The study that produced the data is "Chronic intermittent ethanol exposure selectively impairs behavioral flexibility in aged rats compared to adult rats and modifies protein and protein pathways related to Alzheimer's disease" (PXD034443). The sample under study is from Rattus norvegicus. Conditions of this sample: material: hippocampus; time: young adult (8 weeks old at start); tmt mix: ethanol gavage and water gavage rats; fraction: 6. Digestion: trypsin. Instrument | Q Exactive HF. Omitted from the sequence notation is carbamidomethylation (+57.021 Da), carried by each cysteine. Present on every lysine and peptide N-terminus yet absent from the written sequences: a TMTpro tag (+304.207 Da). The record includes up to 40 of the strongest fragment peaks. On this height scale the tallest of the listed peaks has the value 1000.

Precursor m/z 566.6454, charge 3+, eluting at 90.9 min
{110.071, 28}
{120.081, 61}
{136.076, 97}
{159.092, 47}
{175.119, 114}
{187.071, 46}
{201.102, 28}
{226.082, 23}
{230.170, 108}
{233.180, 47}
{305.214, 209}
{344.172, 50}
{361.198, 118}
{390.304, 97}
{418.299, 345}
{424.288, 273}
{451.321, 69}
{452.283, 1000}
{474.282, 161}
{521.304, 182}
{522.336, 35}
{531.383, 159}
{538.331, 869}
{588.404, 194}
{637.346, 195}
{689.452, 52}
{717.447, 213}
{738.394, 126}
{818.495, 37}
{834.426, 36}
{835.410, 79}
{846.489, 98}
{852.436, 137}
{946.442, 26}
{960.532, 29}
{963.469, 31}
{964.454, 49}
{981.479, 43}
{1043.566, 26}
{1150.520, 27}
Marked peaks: [(136.076, "imm(Y)"), (159.092, "imm(W)"), (175.119, "y1"), (187.071, "internal GE"), (305.214, "cleaved tag"), (344.172, "y2-17"), (361.198, "y2"), (390.304, "a1"), (418.299, "b1"), (474.282, "y3"), (531.383, "b2"), (588.404, "b3"), (637.346, "y4"), (689.452, "a4"), (717.447, "b4"), (738.394, "y5"), (818.495, "a5"), (834.426, "y6-18"), (835.410, "y6-17"), (846.489, "b5"), (852.436, "y6"), (960.532, "b6"), (963.469, "y7-18"), (964.454, "y7-17"), (981.479, "y7"), (1043.566, "b7-18"), (1150.520, "y9-17")]
Call: ILGEENTYLWR
Estimated probability: 0.99
Mods: only the fixed ones
Error: +2.0 ppm
Share of listed intensity explained: 51%
Bonds covered: 10 of 10
Taxon: Rattus norvegicus
Measured neutral mass: 1696.914 Da
Cleavage: one end was not made by the enzyme
Order not shown by the fragments: none